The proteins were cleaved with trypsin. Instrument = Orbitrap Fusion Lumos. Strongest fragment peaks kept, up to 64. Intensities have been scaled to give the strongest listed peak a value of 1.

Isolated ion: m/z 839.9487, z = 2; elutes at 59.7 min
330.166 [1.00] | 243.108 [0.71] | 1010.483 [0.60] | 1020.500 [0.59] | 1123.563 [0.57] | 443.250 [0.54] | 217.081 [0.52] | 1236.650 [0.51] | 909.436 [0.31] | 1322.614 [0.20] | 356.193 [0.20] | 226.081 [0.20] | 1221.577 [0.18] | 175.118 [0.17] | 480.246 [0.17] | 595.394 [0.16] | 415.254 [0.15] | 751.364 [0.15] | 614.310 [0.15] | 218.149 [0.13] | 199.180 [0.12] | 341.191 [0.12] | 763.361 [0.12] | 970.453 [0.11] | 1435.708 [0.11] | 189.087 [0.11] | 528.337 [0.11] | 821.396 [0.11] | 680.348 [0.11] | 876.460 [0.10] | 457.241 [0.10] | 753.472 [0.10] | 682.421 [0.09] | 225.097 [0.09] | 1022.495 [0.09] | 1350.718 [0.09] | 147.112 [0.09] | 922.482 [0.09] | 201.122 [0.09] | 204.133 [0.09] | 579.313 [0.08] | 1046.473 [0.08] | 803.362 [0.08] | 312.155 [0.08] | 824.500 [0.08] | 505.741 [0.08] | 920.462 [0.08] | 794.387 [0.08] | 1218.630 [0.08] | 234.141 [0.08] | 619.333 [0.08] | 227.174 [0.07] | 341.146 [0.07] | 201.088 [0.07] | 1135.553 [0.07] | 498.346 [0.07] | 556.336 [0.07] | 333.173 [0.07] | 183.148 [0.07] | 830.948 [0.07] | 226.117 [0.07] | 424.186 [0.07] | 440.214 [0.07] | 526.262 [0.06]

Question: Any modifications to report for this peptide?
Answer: Yes. Reportable: carbamidomethylation on C11.

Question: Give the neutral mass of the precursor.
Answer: Result 1677.883 Da; calc: (m/z − 1.00728) × 2.

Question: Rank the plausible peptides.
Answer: SELIILTASHC[Carbamidomethyl]LHGK
Confidence: confident, 99%

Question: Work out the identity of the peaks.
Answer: [(147.112, "y1"), (204.133, "y2"), (341.191, "y3"), (614.310, "y5"), (751.364, "y6"), (909.436, "y8"), (1010.483, "y9"), (505.741, "y9^2"), (1123.563, "y10"), (1236.650, "y11"), (217.081, "b2"), (330.166, "b3"), (443.250, "b4"), (556.336, "b5"), (1218.630, "y11-18"), (312.155, "b3-18"), (189.087, "a2"), (415.254, "a4"), (528.337, "a5"), (830.948, "precursor-18^2"), (199.180, "int LI-28"), (225.097, "int SH"), (227.174, "int LI")]

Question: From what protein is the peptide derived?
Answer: Lanosterol 14-alpha demethylase (CYP51A1, Q16850), residues 205 to 219.